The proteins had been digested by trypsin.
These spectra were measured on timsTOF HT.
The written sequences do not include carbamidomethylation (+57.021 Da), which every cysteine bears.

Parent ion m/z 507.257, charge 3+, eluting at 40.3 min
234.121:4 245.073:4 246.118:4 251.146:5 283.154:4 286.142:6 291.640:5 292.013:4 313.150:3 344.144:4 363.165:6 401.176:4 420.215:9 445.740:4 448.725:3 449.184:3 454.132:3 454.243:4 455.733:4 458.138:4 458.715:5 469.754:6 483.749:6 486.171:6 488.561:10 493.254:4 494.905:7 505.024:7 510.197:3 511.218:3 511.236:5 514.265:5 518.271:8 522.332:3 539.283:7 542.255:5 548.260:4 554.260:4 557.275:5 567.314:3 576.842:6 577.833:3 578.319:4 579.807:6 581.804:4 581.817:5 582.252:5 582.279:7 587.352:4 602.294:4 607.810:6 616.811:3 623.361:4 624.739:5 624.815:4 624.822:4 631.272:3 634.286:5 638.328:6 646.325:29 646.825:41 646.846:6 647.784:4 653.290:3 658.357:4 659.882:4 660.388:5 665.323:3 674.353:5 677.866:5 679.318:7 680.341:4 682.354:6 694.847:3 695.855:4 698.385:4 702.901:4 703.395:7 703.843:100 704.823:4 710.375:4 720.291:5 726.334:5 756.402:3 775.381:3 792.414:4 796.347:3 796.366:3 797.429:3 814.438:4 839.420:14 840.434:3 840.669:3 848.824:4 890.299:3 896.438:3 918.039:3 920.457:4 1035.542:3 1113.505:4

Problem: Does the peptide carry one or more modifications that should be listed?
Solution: No, nothing to report.

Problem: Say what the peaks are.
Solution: y4 (511.236), y5 +A (582.279), y5++ (291.640), y7 +DV (796.366), y10++ +RPL (581.804), y11++ +E (646.325), y12++ +D (703.843), b4 (514.265), b7 +PLD (839.420), b7++ (420.215), b8++ +V (469.754), y12-H2O++ (694.847), internal-DVA (286.142), internal-DER (401.176), y11++ M+1 (646.825)

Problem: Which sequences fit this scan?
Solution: LDERPLDVACGFK (high)

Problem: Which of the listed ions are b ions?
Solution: b4, b7 and b8.

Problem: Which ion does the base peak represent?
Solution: That peak, m/z 703.843, is y12++: the last 12 residues (DERPLDVACGFK), charge 2+.

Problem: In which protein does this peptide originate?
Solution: V-type proton ATPase subunit E (NEF87_004139, A0ABY6HZ61), residues 157 to 169.